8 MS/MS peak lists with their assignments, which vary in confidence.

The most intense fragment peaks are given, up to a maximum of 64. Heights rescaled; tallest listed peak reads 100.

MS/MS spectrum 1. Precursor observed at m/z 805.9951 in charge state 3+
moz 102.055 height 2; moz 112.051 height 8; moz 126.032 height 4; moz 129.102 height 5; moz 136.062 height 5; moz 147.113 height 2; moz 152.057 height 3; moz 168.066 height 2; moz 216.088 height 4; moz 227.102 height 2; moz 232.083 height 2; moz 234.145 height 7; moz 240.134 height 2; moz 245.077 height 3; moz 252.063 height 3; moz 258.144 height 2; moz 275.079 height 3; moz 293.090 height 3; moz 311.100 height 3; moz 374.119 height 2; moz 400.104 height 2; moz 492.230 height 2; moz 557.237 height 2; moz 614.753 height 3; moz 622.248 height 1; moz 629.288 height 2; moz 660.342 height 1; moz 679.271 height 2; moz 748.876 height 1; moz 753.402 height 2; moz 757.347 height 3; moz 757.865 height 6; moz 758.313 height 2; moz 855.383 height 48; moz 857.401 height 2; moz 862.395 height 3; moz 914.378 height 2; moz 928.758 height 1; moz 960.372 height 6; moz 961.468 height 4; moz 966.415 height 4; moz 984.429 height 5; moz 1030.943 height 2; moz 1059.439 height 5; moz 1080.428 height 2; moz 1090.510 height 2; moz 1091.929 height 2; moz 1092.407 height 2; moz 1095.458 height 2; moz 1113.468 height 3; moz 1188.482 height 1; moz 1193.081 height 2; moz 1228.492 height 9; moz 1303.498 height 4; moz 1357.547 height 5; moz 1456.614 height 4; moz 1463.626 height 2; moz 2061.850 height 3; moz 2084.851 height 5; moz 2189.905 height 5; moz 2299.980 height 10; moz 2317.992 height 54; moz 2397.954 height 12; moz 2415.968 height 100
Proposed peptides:
  KES[Phospho]FSVSDVEDEEPEHEESK: 70%
  KESFS[Phospho]VSDVEDEEPEHEESK: 30%
Fragment assignments, assuming the first:
147.113 → y1
234.145 → y2
492.230 → y4
629.288 → y5
855.383 → y7
984.429 → y8
1113.468 → y9
557.237 → y9 2+
1228.492 → y10
614.753 → y10 2+
1357.547 → y11
679.271 → y11 2+
1456.614 → y12
258.144 → b2
758.313 → b6
960.372 → b8
1059.439 → b9
1188.482 → b10
1303.498 → b11
1091.929 → b18 2+
129.102 → y1-H2O
966.415 → y8-H2O
1095.458 → y9-H2O
914.378 → y16-NH3 2+
1030.943 → y18-H3PO4 2+
2189.905 → y19-H3PO4
240.134 → b2-H2O
660.342 → b6-H3PO4
862.395 → b8-H3PO4
961.468 → b9-H3PO4
1090.510 → b10-H3PO4
1463.626 → b13-H3PO4
2084.851 → b18-H3PO4
2415.968 → p
374.119 → internal-EDE
622.248 → internal-PEHEE
102.055 → Imm-E

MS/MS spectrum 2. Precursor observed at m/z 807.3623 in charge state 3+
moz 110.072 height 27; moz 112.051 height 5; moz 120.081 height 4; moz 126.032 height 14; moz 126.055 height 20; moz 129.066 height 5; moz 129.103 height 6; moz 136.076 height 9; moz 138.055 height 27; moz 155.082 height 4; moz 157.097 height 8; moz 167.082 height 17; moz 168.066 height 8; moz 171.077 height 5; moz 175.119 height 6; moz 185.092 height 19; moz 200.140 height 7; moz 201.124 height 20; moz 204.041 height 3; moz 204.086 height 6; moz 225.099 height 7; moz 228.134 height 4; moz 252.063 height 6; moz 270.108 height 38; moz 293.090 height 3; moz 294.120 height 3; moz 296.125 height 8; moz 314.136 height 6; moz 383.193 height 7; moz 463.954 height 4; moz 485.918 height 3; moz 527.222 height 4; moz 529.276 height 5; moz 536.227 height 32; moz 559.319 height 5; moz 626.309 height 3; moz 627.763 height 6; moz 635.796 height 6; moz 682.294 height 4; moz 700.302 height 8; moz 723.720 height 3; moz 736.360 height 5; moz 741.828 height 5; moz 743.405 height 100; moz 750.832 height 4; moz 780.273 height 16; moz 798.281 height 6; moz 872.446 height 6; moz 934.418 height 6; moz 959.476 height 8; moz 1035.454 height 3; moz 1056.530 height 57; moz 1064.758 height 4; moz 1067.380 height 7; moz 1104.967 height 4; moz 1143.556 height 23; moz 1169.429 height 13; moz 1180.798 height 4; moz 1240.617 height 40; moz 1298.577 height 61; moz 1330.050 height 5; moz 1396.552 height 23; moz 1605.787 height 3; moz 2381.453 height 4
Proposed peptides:
  SHS[Phospho]FTSAPGDLPSPSEPSPSISR: 65%
  SHSFT[Phospho]SAPGDLPSPSEPSPSISR: 20%
  S[Phospho]HSFTSAPGDLPSPSEPSPSISR: 10%
  SHSFTS[Phospho]APGDLPSPSEPSPSISR: 5%
Fragment assignments, assuming the first:
175.119 → y1
559.319 → y5
743.405 → y7
872.446 → y8
959.476 → y9
1056.530 → y10
1143.556 → y11
1240.617 → y12
225.099 → b2
798.281 → b7
1067.380 → b10
1605.787 → y16-NH3
294.120 → b3-H3PO4
700.302 → b7-H3PO4
780.273 → b7-H2O
155.082 → internal-PG
157.097 → internal-PS-CO
167.082 → internal-PS-H2O
185.092 → internal-PS
201.124 → internal-SI
270.108 → internal-PGD
296.125 → internal-PSE-H2O
314.136 → internal-PSE
383.193 → internal-PGDL
110.072 → Imm-H
120.081 → Imm-F

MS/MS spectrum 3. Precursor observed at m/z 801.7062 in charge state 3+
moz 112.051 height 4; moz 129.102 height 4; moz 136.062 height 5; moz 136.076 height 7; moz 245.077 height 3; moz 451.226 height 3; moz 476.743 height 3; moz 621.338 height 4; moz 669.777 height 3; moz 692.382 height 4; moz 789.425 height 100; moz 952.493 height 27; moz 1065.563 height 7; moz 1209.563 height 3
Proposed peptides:
  KT[Phospho]PSGMANLNDELYPAAVFER: 65%
  KTPS[Phospho]GMANLNDELYPAAVFER: 20%
Fragment assignments, assuming the first:
451.226 → y3
621.338 → y5
692.382 → y6
789.425 → y7
952.493 → y8
476.743 → y8 2+
1065.563 → y9
669.777 → b12 2+
245.077 → internal-DE
136.076 → Imm-Y

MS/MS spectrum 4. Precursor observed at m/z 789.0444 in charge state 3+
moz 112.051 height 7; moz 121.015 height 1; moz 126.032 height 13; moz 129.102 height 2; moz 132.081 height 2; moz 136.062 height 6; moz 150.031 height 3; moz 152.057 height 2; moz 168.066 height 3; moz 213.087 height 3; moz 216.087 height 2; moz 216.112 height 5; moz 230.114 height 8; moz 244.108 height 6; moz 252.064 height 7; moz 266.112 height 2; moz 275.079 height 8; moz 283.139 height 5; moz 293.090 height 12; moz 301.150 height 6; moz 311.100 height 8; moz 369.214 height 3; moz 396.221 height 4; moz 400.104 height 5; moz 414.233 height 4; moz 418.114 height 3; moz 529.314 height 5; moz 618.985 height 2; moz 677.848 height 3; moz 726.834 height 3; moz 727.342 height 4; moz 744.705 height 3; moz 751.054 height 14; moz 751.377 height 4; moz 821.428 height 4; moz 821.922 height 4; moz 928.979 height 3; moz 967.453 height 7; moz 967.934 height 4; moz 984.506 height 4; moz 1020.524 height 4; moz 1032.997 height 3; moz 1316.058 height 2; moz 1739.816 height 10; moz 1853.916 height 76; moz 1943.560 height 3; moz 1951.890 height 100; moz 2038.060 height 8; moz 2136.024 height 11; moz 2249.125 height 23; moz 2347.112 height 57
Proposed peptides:
  QTALPDSSLPTS[Phospho]RSWEPERK: 55%
  QTALPDSSLPT[Phospho]SRSWEPERK: 25%
  QTALPDSSLPTSRS[Phospho]WEPERK: 5%
Fragment assignments, assuming the first:
529.314 → y4
726.834 → y11 2+
1739.816 → y14
1951.890 → y16
1032.997 → y17 2+
2136.024 → y18
230.114 → b2
301.150 → b3
414.233 → b4
967.453 → b17 2+
129.102 → y1-H2O
677.848 → y11-H3PO4 2+
821.428 → y14-H3PO4 2+
1853.916 → y16-H3PO4
967.934 → y16-NH3 2+
2038.060 → y18-H3PO4
213.087 → b2-NH3
283.139 → b3-H2O
396.221 → b4-H2O
727.342 → y11 2+ isotope

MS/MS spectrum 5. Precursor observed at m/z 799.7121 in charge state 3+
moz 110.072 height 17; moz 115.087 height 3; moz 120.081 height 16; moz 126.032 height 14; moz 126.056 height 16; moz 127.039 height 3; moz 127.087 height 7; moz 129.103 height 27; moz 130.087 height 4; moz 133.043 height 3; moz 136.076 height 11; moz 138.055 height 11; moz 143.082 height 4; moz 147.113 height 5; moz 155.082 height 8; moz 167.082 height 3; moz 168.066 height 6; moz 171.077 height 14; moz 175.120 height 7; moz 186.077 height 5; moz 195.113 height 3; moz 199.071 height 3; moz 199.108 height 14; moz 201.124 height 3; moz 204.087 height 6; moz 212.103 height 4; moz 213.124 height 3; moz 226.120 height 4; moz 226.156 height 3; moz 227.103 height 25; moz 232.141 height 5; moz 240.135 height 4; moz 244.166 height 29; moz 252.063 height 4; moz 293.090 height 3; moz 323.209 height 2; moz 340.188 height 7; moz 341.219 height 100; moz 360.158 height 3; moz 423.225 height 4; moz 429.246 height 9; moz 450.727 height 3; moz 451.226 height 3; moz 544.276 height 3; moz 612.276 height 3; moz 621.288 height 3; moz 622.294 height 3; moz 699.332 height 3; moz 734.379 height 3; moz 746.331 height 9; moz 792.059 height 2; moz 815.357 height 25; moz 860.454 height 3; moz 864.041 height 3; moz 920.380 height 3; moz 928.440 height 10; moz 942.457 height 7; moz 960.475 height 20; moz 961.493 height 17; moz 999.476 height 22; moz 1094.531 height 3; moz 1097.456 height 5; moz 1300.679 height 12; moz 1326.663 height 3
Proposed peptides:
  KSNVDSDS[Phospho]LAPEITFEKDPPK: 95%
Matched intensity: 59%
Fragment assignments:
147.113 → y1
244.166 → y2
341.219 → y3
860.454 → y7
961.493 → y8
1300.679 → y11
429.246 → b4
544.276 → b5
746.331 → b7
1097.456 → b10
129.103 → y1-H2O
130.087 → y1-NH3
226.156 → y2-H2O
323.209 → y3-H2O
199.108 → b2-NH3
815.357 → b8-H3PO4
928.440 → b9-H3PO4
999.476 → b10-H3PO4
195.113 → internal-PP
227.103 → internal-PE
340.188 → internal-PEI
120.081 → Imm-F

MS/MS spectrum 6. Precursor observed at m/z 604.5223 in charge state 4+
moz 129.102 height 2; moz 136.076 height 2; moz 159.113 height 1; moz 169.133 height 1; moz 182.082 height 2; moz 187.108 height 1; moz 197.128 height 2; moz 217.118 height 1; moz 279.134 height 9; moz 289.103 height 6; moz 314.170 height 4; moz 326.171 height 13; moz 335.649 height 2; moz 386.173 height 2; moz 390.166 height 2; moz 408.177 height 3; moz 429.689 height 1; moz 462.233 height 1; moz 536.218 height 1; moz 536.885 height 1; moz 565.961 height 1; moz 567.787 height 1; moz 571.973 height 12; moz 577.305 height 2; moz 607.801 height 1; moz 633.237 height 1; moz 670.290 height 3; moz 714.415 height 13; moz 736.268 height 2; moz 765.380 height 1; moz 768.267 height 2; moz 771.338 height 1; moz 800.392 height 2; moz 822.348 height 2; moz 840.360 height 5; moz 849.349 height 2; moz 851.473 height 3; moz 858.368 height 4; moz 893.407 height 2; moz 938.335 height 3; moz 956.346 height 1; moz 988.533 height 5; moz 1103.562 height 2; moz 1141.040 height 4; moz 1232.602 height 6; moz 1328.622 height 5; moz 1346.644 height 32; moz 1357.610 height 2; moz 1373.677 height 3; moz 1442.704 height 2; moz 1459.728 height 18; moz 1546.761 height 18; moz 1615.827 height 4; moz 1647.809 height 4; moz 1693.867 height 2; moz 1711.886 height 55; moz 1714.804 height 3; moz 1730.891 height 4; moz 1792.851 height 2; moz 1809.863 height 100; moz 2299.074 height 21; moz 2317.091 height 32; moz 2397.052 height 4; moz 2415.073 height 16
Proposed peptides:
  NRS[Phospho]QSDTSLNEDHHPEIISR: 45%
  NRSQS[Phospho]DTSLNEDHHPEIISR: 40%
Fragment assignments, assuming the first:
714.415 → y6
851.473 → y7
988.533 → y8
1103.562 → y9
1232.602 → y10
1346.644 → y11
1459.728 → y12
1546.761 → y13
1647.809 → y14
768.267 → b6
956.346 → b8
607.801 → y10-H2O 2+
1442.704 → y12-NH3
670.290 → b6-H3PO4
335.649 → b6-H3PO4 2+
771.338 → b7-H3PO4
386.173 → b7-H3PO4 2+
858.368 → b8-H3PO4
938.335 → b8-H2O
429.689 → b8-H3PO4 2+
2415.073 → p

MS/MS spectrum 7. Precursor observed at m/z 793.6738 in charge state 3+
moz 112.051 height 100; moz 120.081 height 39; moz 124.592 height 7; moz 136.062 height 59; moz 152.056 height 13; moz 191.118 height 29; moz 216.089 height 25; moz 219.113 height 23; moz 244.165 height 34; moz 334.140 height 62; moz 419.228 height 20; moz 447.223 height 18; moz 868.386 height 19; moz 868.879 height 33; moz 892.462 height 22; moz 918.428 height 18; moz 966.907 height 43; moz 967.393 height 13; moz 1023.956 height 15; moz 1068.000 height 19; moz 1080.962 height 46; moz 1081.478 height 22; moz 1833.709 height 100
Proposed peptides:
  FADLVSLSREDSEDS[Phospho]EGSMPK: 30%
  FADLVSLSREDSEDSEGS[Phospho]MPK: 25%
  FADLVSLSREDS[Phospho]EDSEGSMPK: 15%
  FADLVSLS[Phospho]REDSEDSEGSMPK: 10%
Fragment assignments, assuming the first:
244.165 → y2
1833.709 → y16
966.907 → y17 2+
1080.962 → y19 2+
219.113 → b2
334.140 → b3
447.223 → b4
868.386 → y16-H3PO4 2+
191.118 → a2
419.228 → a4
120.081 → Imm-F

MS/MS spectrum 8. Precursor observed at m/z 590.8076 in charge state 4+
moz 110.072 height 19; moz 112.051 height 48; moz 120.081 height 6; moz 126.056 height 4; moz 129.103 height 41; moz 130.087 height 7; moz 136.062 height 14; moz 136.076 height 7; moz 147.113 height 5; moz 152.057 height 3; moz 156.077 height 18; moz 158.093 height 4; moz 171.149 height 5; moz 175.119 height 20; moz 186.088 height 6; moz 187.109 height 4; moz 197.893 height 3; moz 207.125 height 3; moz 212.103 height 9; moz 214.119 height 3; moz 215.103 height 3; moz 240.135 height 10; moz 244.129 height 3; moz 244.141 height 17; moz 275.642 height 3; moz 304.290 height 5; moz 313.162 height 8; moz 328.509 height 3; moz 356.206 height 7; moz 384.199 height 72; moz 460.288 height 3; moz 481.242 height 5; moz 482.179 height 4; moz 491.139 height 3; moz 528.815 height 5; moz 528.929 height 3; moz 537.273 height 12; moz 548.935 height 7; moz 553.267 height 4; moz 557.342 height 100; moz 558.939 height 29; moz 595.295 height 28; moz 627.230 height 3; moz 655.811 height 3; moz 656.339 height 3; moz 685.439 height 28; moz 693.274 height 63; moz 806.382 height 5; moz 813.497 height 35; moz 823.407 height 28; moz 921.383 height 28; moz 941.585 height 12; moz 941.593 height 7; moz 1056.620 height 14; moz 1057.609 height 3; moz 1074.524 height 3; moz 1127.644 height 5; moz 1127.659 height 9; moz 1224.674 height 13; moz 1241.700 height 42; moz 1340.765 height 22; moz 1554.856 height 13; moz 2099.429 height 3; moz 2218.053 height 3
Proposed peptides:
  RSS[Phospho]APNLDVVNADKQKPALTR: 90%
  RS[Phospho]SAPNLDVVNADKQKPALTR: 10%
Matched intensity: 65%
Fragment assignments, assuming the first:
175.119 → y1
460.288 → y4
557.342 → y5
685.439 → y6
813.497 → y7
941.593 → y8
1056.620 → y9
528.815 → y9 2+
1127.659 → y10
1241.700 → y11
1340.765 → y12
1554.856 → y14
244.141 → b2
482.179 → b4
693.274 → b6
921.383 → b8
158.093 → y1-NH3
1224.674 → y11-NH3
313.162 → b3-H3PO4
384.199 → b4-H3PO4
595.295 → b6-H3PO4
823.407 → b8-H3PO4
186.088 → internal-NA
187.109 → internal-DV-CO
212.103 → internal-PN
214.119 → internal-VN
215.103 → internal-DV
244.129 → internal-DK

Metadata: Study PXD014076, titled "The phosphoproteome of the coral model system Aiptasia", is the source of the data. Sampled organism(s): Exaiptasia diaphana. Phosphoproteomics of the sea anemone Aiptasia comparing aposymbiotic (symbiont-free) and symbiotic anemones. Protease for the digest: trypsin. Where isotope peaks gave a fragment's charge, it was converted to its singly charged m/z.